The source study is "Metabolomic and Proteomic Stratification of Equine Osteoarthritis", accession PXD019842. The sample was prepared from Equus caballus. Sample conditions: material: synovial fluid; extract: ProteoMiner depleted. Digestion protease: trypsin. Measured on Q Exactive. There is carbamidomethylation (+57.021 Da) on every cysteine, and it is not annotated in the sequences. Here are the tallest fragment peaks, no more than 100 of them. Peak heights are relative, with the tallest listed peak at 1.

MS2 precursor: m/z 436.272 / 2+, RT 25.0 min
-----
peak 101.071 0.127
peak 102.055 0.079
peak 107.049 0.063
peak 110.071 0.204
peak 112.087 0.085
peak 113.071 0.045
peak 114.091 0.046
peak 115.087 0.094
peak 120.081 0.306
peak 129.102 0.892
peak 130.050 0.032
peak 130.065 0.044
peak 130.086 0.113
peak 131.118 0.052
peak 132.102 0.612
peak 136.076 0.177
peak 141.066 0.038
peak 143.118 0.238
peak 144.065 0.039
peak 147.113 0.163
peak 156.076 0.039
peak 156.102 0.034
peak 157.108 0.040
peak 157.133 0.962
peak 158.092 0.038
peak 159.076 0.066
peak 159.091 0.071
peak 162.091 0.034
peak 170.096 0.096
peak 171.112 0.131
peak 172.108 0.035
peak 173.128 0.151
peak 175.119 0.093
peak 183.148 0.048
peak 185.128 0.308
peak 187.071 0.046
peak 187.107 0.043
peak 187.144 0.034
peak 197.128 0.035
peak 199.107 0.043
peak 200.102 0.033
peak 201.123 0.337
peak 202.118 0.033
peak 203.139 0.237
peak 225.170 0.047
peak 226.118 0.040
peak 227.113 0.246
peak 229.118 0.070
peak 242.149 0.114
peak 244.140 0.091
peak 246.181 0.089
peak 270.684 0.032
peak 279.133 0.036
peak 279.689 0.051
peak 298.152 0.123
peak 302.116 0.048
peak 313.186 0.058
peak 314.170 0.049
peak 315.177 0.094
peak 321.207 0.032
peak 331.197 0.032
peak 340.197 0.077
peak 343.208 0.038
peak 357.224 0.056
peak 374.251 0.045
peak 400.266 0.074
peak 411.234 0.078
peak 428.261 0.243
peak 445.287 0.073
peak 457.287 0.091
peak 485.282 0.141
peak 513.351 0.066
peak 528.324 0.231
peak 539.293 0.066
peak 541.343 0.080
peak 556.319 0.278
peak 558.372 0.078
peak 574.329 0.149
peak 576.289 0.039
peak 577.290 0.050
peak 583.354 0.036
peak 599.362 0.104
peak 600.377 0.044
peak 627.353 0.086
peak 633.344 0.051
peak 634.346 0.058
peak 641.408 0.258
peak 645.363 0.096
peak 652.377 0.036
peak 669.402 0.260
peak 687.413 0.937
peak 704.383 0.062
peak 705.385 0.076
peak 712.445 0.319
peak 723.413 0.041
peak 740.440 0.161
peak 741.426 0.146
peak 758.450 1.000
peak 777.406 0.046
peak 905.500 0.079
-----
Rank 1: LASRLQAL, 99%
Mods: none; Elemental formula: C38H70N12O11; Monoisotopic mass: 870.5287 Da; Intensity explained: 49%; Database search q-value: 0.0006; Protein: Apolipoprotein A-I (APOA1, A0A9L0RR06); Species: Equus caballus; Measured neutral mass: 870.529 Da
Fragment annotation:
- Imm-Q, 101.071
- Imm-R-NH3, 112.087
- y1-H2O, 114.091
- y1, 132.102
- a2, 157.133
- b2, 185.128
- y2, 203.139
- y3-H2O, 313.186
- y3-NH3, 314.170
- ASR internal, 315.177
- y3, 331.197
- SRL internal, 357.224
- a4, 400.266
- b4-NH3, 411.234
- b4, 428.261
- SRLQ internal, 485.282
- a5, 513.351
- b5, 541.343
- y5-NH3, 583.354
- y5, 600.377
- a6, 641.408
- b6-NH3, 652.377
- b6, 669.402
- y6, 687.413
- a7, 712.445
- b7-NH3, 723.413
- b7, 740.440
- y7-NH3, 741.426
- y7, 758.450